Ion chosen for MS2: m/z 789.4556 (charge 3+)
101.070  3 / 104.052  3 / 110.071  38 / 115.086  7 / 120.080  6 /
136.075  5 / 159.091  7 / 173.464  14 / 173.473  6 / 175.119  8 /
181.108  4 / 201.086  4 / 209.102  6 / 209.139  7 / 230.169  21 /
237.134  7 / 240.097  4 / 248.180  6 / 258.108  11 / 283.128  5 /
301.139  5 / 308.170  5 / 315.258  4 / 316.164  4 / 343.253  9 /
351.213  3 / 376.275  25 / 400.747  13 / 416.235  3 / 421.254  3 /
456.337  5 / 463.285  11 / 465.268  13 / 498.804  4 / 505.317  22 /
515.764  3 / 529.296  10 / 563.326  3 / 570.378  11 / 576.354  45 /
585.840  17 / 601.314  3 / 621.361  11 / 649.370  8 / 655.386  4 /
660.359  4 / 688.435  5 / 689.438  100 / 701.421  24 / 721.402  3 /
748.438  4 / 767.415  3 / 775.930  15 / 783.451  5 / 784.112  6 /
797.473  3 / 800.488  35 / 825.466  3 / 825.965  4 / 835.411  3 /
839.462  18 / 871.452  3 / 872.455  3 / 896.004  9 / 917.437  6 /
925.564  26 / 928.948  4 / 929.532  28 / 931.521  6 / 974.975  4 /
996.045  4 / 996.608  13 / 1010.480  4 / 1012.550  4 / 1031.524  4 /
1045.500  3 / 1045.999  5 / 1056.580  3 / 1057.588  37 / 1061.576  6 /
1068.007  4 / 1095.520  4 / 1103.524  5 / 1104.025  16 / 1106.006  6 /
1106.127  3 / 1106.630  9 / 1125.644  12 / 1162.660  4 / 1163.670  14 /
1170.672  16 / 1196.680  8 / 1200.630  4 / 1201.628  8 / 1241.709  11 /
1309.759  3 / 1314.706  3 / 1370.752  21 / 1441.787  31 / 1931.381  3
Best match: (tmt)-ILNMVEQLAEAHVLAEK(tmt) - 99%
Modifications: a TMT 6/10/11-plex tag on the N-terminus and a TMT 6/10/11-plex tag on K17; Chemical formula: C100[13C]8H182N24[15N]2O30S; Precursor error: +0.2 ppm; Source protein: 6-phosphogluconate dehydrogenase NADP-binding domain-containing protein (CTHT_0032980, G0S5H5); Species: Chaetomium thermophilum; Observed mass: 2365.345 Da; Termini: one end was not made by the enzyme; Order not shown by the fragments: H12-V13
Assigned peaks:
m/z 376.28: y1
m/z 505.32: y2
m/z 576.35: y3
m/z 689.44: y4
m/z 925.56: y6
m/z 463.29: y6^2
m/z 996.61: y7
m/z 498.80: y7^2
m/z 1125.64: y8
m/z 563.33: y8^2
m/z 1196.68: y9
m/z 1309.76: y10
m/z 655.39: y10^2
m/z 1012.55: y16^2
m/z 343.25: b1
m/z 456.34: b2
m/z 570.38: b3
m/z 701.42: b4
m/z 800.49: b5
m/z 929.53: b6
m/z 1057.59: b7
m/z 1170.67: b8
m/z 1241.71: b9
m/z 1370.75: b10
m/z 1441.79: b11
m/z 839.46: b13^2
m/z 896.00: b14^2
m/z 931.52: b15^2
m/z 996.05: b16^2
m/z 315.26: a1
m/z 783.45: precursor-H2O^3
m/z 181.11: internal AH-CO
m/z 201.09: internal AE
m/z 209.10: internal AH
m/z 209.14: internal HV-CO
m/z 237.13: internal HV
m/z 240.10: internal EQ-H2O
m/z 258.11: internal EQ
m/z 308.17: internal AHV
m/z 421.25: internal AHVL
m/z 101.07: imm Q
m/z 104.05: imm M
m/z 110.07: imm H
m/z 230.17: cleaved tag

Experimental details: Sample species: Thermochaetoides thermophila. Recorded for this sample: strain: CGMCC 3.17990; material: mycelium; medium: CCM medium; time: 3 days growth; temperature: 30, 50 and 55 °C mixed in one TMT set; fraction: 11. Enzyme used for proteolysis: trypsin. Mass spectrometer Q Exactive Plus, fragmentation HCD.